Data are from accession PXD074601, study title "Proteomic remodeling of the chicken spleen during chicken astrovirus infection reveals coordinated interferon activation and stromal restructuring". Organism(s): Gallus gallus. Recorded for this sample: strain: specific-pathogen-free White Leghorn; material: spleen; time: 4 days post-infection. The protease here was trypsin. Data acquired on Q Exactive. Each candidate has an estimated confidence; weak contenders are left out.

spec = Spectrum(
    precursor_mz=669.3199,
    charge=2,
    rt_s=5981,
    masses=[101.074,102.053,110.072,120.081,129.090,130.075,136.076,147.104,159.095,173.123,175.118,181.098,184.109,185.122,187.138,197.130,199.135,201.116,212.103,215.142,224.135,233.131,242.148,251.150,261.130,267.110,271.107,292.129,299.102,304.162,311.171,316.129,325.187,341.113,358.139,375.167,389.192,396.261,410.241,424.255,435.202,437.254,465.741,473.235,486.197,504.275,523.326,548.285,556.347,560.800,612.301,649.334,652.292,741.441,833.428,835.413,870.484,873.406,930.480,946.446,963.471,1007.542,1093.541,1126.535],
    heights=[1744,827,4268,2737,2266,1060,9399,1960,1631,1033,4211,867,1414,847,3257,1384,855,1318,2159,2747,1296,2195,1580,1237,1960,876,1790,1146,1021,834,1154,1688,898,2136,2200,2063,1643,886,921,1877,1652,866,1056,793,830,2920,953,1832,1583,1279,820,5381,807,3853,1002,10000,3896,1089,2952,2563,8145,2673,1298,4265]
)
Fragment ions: 175.118 [y1] | 304.162 [y2] | 435.202 [y3] | 548.285 [y4] | 649.334 [y5] | 835.413 [y6] | 963.471 [y7] | 1126.535 [y8] | 612.301 [y9^2+] | 212.103 [b2] | 375.167 [b3] | 946.446 [y7-NH3] | 473.235 [y7-H2O^2+] | 358.139 [b3-NH3] | 486.197 [b4-NH3] | 184.109 [a2] | 292.129 [internal YQ] | 136.076 [imm. Y]
Shortlist:
1) NPYQWTLMER (high)
Mods: none | Molecular formula: C60H88N16O17S | Precursor error: +1.4 ppm | Matched intensity: 43% | Protein: NADH dehydrogenase [ubiquinone] 1 alpha subcomplex subunit 1 (NDUFA1, A0A8V0YHM9)